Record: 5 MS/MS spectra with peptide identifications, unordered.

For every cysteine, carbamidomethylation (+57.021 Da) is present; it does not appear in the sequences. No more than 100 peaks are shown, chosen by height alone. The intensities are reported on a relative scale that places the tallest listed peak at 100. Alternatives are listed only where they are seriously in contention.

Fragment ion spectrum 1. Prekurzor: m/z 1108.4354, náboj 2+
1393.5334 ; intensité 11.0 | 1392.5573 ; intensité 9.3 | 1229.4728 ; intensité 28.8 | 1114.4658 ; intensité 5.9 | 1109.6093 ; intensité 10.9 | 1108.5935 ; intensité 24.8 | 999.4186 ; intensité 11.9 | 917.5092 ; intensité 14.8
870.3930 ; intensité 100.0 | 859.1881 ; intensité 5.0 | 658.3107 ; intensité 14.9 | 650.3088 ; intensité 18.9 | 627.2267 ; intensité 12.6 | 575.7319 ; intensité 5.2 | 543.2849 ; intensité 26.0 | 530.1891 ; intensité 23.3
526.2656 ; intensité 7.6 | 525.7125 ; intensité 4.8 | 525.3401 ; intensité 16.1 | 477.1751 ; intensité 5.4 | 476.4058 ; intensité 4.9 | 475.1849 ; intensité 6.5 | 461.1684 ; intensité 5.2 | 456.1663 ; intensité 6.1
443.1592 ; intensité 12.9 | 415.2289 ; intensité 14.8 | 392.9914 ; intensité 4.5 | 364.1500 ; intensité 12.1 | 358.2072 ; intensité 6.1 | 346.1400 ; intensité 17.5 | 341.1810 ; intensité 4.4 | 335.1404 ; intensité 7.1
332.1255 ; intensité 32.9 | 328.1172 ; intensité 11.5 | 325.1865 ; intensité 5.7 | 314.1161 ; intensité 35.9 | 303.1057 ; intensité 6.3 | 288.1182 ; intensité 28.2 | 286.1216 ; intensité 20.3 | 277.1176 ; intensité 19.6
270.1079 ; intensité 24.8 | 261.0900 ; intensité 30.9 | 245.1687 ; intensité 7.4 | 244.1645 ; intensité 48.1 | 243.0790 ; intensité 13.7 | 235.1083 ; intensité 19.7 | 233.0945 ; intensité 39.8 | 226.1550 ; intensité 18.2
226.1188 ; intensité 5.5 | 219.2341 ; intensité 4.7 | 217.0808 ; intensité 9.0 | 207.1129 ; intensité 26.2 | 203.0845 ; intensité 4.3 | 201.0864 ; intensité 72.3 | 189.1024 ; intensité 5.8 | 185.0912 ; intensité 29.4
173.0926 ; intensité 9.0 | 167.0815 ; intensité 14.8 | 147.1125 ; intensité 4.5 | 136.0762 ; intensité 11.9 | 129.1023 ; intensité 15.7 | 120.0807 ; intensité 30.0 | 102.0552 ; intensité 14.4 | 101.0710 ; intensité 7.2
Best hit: EM(+15.99)AEAFEYDDEPDDQGNPK
Conf.: 98%
Precursor mass error: +1.2 ppm; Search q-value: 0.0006; From protein: quinol--cytochrome-c reductase (DASC09_011770, A0AAV5QGE0)
Peak annotations:
* 147.1125 = y1
* 244.1645 = y2
* 358.2072 = y3
* 415.2289 = y4
* 543.2849 = y5
* 658.3107 = y6
* 870.3930 = y8
* 999.4186 = y9
* 1114.4658 = y10
* 1229.4728 = y11
* 1392.5573 = y12
* 129.1023 = y1-H2O
* 226.1550 = y2-H2O
* 341.1810 = y3-NH3
* 526.2656 = y5-NH3
* 530.1891 = b5-H2O
* 102.0552 = a1
* 101.0710 = immonium Q
* 120.0807 = immonium F
* 136.0762 = immonium Y
* 245.1687 = y2 isotope

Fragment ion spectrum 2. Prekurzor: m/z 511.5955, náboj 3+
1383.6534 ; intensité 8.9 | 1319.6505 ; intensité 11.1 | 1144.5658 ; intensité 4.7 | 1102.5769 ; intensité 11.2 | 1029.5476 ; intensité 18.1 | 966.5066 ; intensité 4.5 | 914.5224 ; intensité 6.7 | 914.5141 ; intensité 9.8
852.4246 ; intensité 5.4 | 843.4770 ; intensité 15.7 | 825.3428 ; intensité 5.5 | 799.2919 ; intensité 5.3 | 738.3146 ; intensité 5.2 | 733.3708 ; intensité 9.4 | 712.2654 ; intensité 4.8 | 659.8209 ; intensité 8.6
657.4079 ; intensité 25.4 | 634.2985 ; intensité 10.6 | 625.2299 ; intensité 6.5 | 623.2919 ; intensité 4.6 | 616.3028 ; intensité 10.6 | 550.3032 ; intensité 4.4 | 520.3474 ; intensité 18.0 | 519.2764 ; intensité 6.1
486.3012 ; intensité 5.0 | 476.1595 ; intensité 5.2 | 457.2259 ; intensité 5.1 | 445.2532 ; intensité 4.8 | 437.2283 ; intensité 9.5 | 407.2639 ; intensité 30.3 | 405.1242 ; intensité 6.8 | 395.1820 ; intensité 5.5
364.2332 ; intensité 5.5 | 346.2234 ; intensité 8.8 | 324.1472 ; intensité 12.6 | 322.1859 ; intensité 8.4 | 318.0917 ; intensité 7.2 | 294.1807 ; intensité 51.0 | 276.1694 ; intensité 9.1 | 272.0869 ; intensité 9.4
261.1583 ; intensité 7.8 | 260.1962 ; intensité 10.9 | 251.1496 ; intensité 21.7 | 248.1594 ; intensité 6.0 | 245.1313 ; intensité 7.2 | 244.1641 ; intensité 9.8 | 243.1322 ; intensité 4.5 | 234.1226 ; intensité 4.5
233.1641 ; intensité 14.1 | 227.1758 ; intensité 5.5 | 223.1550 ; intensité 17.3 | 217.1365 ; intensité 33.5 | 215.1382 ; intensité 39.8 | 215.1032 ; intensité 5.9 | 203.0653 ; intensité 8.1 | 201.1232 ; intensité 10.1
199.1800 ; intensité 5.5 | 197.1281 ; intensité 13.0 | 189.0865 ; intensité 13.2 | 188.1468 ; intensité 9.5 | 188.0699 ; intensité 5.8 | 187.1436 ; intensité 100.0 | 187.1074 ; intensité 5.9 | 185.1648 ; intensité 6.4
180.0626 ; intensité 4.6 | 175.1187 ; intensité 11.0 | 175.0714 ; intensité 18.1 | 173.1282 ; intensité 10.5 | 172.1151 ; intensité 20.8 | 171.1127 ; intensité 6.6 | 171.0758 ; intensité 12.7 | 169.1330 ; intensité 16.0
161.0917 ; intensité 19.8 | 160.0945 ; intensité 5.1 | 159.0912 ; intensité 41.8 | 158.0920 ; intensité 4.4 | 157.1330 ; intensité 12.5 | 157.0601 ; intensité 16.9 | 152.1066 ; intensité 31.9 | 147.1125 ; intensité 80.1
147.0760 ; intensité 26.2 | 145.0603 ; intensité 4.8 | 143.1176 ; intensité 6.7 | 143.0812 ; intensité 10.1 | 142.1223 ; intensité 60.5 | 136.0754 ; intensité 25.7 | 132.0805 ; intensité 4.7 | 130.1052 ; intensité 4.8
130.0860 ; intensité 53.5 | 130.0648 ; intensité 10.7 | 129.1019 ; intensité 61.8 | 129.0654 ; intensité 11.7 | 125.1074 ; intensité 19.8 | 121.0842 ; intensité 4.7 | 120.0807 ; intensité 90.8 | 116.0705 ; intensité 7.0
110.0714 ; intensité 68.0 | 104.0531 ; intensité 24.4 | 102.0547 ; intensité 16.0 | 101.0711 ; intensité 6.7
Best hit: LTSSDDAWHILFK
Conf.: 99%
Precursor mass error: -1.6 ppm; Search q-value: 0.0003
Peak annotations:
* 147.1125 = y1
* 294.1807 = y2
* 407.2639 = y3
* 520.3474 = y4
* 657.4079 = y5
* 843.4770 = y6
* 914.5224 = y7
* 1029.5476 = y8
* 1144.5658 = y9
* 616.3028 = y10 2+
* 659.8209 = y11 2+
* 215.1382 = b2
* 129.1019 = y1-H2O
* 130.0860 = y1-NH3
* 276.1694 = y2-H2O
* 197.1281 = b2-H2O
* 187.1436 = a2
* 147.0760 = SS-CO internal
* 157.0601 = SS-H2O internal
* 161.0917 = TS-CO internal
* 171.0758 = TS-H2O internal
* 175.0714 = SS internal
* 189.0865 = TS internal
* 199.1800 = IL-CO internal
* 203.0653 = SD internal
* 223.1550 = HI-CO internal
* 227.1758 = IL internal
* 233.1641 = LF-CO internal
* 251.1496 = HI internal
* 261.1583 = LF internal
* 318.0917 = SDD internal
* 324.1472 = WH internal
* 364.2332 = HIL internal
* 395.1820 = AWH internal
* 405.1242 = SSDD internal
* 437.2283 = WHI internal
* 110.0714 = immonium H
* 120.0807 = immonium F
* 159.0912 = immonium W
* 121.0842 = immonium F isotope
* 130.1052 = y1-H2O isotope
* 160.0945 = immonium W isotope
* 188.1468 = a2 isotope

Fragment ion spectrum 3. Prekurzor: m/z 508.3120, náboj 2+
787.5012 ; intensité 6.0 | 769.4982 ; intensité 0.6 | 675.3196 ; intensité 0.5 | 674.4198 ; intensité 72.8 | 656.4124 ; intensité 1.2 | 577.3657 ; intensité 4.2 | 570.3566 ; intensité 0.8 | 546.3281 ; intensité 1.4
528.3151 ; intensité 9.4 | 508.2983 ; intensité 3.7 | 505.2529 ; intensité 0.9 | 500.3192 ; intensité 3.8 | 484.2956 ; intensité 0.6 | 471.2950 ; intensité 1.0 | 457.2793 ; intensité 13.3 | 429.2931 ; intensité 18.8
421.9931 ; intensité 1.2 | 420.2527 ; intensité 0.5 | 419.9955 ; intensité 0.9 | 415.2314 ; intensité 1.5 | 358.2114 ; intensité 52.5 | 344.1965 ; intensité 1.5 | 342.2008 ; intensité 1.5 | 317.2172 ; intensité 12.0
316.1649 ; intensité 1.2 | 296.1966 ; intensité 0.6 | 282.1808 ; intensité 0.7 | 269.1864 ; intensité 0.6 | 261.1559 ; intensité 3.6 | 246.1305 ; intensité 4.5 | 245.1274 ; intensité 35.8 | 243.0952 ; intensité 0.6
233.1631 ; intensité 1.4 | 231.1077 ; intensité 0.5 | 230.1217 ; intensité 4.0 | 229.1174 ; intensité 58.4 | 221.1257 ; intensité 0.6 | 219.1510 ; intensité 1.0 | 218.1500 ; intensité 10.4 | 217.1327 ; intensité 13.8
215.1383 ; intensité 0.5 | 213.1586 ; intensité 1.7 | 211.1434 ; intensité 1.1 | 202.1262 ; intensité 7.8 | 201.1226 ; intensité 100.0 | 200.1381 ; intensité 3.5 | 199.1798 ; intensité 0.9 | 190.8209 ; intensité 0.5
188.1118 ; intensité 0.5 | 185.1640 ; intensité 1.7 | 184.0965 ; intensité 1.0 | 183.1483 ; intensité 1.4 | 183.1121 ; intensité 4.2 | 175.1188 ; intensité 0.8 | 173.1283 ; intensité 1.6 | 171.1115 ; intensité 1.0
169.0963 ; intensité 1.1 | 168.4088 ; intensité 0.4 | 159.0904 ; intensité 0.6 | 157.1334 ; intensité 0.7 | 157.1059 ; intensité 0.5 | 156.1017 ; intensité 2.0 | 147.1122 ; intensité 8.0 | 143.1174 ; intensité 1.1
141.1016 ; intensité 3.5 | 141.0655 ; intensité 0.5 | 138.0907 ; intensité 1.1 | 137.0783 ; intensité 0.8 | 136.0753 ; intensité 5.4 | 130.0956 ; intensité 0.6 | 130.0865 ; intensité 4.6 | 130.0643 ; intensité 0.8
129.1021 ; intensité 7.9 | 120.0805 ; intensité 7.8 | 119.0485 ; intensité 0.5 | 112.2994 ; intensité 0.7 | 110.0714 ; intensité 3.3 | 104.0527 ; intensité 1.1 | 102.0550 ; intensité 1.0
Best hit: DLIPFLVAK
Conf.: 99%
Precursor mass error: -1.9 ppm; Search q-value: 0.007
Peak annotations:
* 147.1122 = y1
* 218.1500 = y2
* 317.2172 = y3
* 577.3657 = y5
* 674.4198 = y6
* 787.5012 = y7
* 229.1174 = b2
* 342.2008 = b3
* 129.1021 = y1-H2O
* 130.0865 = y1-NH3
* 200.1381 = y2-H2O
* 201.1226 = a2
* 143.1174 = VA-CO internal
* 171.1115 = VA internal
* 183.1483 = IP-CO internal
* 185.1640 = LV-CO internal
* 211.1434 = IP internal
* 213.1586 = LV internal
* 217.1327 = PF-CO internal
* 245.1274 = PF internal
* 358.2114 = IPF internal
* 457.2793 = PFLV internal
* 471.2950 = LIPF internal
* 528.3151 = PFLVA internal
* 120.0805 = immonium F
* 202.1262 = a2 isotope
* 219.1510 = y2 isotope
* 230.1217 = b2 isotope
* 246.1305 = PF internal isotope

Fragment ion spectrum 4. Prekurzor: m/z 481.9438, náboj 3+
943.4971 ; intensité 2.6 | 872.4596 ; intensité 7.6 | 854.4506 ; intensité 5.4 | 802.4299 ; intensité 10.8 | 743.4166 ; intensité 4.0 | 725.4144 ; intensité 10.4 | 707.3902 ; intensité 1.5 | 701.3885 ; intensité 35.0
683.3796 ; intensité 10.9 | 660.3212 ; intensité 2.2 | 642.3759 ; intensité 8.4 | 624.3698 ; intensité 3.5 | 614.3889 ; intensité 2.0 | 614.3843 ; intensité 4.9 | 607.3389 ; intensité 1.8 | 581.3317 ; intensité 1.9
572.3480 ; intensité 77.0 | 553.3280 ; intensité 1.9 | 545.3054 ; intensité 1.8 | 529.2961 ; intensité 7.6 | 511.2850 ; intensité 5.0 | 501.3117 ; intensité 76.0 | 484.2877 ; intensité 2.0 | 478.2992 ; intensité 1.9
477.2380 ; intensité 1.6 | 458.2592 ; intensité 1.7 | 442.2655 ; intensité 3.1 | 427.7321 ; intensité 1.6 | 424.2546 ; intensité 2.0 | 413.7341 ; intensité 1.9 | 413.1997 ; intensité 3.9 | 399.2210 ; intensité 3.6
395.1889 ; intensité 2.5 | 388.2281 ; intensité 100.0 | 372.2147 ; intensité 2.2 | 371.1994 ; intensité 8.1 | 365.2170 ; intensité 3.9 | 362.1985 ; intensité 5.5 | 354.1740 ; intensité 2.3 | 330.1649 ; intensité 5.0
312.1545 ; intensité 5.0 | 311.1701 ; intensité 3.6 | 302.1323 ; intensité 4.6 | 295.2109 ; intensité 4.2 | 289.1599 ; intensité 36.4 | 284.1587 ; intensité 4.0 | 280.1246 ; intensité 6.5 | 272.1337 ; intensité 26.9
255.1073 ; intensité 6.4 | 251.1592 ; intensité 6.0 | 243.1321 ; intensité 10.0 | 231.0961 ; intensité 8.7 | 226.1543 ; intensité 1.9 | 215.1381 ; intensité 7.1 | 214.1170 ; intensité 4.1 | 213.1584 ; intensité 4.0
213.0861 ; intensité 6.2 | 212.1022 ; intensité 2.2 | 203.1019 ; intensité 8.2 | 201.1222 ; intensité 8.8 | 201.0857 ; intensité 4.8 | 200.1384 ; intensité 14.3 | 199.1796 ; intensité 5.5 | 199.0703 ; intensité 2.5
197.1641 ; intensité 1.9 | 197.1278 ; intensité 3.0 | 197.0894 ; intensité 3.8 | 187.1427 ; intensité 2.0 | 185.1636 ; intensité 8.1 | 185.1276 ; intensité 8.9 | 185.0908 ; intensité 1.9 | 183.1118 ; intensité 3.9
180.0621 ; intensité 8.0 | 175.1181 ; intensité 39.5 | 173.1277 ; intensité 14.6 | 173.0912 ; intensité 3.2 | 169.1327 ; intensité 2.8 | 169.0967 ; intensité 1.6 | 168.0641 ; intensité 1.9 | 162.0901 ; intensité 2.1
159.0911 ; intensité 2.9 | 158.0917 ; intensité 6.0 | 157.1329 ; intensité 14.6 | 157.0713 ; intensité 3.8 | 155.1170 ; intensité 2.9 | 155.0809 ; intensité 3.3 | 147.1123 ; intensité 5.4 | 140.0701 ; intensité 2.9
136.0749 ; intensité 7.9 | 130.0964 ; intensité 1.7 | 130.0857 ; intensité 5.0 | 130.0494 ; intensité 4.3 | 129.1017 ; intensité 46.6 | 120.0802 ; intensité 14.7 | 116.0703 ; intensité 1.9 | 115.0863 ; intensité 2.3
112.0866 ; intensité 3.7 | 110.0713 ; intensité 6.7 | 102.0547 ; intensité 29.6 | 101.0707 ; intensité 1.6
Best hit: AKLESLTEALVNR
Conf.: 98%
Precursor mass error: +0.2 ppm; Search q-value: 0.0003
Peak annotations:
* 175.1181 = y1
* 289.1599 = y2
* 388.2281 = y3
* 501.3117 = y4
* 251.1592 = y4 2+
* 572.3480 = y5
* 701.3885 = y6
* 802.4299 = y7
* 458.2592 = y8 2+
* 200.1384 = b2
* 442.2655 = b4
* 529.2961 = b5
* 642.3759 = b6
* 743.4166 = b7
* 372.2147 = b7 2+
* 872.4596 = b8
* 943.4971 = b9
* 158.0917 = y1-NH3
* 272.1337 = y2-NH3
* 371.1994 = y3-NH3
* 484.2877 = y4-NH3
* 683.3796 = y6-H2O
* 183.1118 = b2-NH3
* 295.2109 = b3-H2O
* 424.2546 = b4-H2O
* 511.2850 = b5-H2O
* 624.3698 = b6-H2O
* 725.4144 = b7-H2O
* 854.4506 = b8-H2O
* 427.7321 = b8-H2O 2+
* 614.3843 = a6
* 157.1329 = AL-CO internal
* 173.0912 = EA-CO internal
* 173.1277 = SL-CO internal
* 185.1276 = AL internal
* 185.1636 = LV-CO internal
* 187.1427 = LT-CO internal
* 197.1278 = LT-H2O internal
* 201.0857 = EA internal
* 201.1222 = SL internal
* 203.1019 = TE-CO internal
* 213.0861 = TE-H2O internal
* 213.1584 = LV internal
* 214.1170 = VN internal
* 215.1381 = LT internal
* 231.0961 = TE internal
* 243.1321 = LE internal
* 302.1323 = TEA internal
* 312.1545 = LES-H2O internal
* 330.1649 = LES internal
* 102.0547 = immonium E
* 112.0866 = immonium R-NH3

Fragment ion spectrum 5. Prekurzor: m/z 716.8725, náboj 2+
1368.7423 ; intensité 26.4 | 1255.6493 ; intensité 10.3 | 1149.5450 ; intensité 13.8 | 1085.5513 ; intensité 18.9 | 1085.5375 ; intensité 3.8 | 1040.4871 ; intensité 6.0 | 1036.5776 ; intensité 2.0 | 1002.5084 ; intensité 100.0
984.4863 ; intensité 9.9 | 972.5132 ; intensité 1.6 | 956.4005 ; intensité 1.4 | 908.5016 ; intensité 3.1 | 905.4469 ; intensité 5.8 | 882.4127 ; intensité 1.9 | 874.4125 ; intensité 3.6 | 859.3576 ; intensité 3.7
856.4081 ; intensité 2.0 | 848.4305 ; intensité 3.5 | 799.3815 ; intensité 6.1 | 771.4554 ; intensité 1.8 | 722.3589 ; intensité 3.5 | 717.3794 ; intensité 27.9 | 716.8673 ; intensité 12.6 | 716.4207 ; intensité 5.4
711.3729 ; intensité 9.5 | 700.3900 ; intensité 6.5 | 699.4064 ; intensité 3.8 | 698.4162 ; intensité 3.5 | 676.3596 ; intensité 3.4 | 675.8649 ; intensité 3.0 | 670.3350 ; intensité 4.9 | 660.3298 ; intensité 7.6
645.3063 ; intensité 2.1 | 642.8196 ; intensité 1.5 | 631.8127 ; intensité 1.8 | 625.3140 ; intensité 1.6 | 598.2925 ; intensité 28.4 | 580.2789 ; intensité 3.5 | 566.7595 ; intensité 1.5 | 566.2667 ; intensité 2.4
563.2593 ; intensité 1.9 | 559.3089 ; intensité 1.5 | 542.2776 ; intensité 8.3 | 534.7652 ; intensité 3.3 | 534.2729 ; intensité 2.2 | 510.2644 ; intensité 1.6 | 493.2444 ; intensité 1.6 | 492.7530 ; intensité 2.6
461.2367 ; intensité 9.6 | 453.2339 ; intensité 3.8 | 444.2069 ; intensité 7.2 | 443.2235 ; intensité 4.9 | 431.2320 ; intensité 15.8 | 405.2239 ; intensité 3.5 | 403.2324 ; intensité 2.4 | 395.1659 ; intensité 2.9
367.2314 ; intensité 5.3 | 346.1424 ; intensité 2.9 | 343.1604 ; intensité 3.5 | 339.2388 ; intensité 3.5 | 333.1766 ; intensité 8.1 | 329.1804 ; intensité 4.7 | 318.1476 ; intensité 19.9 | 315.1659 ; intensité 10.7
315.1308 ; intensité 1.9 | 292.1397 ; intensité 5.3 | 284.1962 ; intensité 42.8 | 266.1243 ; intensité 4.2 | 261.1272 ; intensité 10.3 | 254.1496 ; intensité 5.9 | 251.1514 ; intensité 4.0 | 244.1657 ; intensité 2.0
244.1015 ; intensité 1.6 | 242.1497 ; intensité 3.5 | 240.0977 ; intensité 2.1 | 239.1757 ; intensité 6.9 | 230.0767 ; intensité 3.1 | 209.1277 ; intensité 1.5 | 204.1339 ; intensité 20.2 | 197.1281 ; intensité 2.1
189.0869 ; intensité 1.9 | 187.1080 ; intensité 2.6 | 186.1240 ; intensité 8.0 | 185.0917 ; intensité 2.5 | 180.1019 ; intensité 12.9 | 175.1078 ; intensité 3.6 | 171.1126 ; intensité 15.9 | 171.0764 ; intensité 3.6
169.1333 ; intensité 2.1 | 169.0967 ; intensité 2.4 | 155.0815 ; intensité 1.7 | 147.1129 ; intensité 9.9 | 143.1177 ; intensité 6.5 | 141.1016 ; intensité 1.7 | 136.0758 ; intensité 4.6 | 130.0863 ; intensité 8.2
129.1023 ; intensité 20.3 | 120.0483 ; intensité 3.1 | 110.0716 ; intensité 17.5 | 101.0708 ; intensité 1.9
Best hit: IGIM(+15.99)PGHIHQEGK
Conf.: 99%
Precursor mass error: +0.8 ppm; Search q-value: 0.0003
Peak annotations:
* 147.1129 = y1
* 204.1339 = y2
* 333.1766 = y3
* 461.2367 = y4
* 598.2925 = y5
* 711.3729 = y6
* 848.4305 = y7
* 905.4469 = y8
* 453.2339 = y8 2+
* 1002.5084 = y9
* 1149.5450 = y10
* 631.8127 = y11 2+
* 660.3298 = y12 2+
* 171.1126 = b2
* 284.1962 = b3
* 431.2320 = b4
* 722.3589 = b7
* 972.5132 = b9
* 129.1023 = y1-H2O
* 130.0863 = y1-NH3
* 186.1240 = y2-H2O
* 187.1080 = y2-NH3
* 315.1659 = y3-H2O
* 443.2235 = y4-H2O
* 444.2069 = y4-NH3
* 580.2789 = y5-H2O
* 492.7530 = y9-H2O 2+
* 493.2444 = y9-NH3 2+
* 1085.5513 = y10-CH4SO
* 566.2667 = y10-H2O 2+
* 566.7595 = y10-NH3 2+
* 1255.6493 = y12-CH4SO
* 367.2314 = b4-CH4SO
* 771.4554 = b8-CH4SO
* 542.2776 = b10-NH3 2+
* 143.1177 = a2
* 716.8673 = precursor 2+
* 155.0815 = PG internal
* 251.1514 = HI internal
* 261.1272 = IM(+15.99) internal
* 266.1243 = HQ internal
* 292.1397 = PGH internal
* 315.1308 = QEG internal
* 318.1476 = GIM(+15.99) internal
* 395.1659 = HQE internal
* 405.2239 = PGHI internal
* 101.0708 = immonium Q
* 110.0716 = immonium H

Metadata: Proteolysis was carried out with trypsin. The instrument used was Q Exactive. Fragment peaks have been charge-reduced to 1+ wherever their charge could be determined.